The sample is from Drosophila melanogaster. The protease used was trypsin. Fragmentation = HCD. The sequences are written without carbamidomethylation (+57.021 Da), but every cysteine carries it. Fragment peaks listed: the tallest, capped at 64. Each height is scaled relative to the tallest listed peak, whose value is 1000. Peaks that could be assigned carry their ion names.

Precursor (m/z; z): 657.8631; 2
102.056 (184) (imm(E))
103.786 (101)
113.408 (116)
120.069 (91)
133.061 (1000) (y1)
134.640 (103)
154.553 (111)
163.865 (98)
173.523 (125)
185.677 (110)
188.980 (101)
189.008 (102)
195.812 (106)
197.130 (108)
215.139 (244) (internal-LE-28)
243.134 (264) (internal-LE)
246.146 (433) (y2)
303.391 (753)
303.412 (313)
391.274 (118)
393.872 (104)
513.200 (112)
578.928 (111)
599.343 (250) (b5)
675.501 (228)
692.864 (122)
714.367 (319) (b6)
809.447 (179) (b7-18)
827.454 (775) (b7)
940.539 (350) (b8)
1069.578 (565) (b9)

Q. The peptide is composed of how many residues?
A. Residue count: 11.

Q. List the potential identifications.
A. KLEDIDLIEIN (0.99)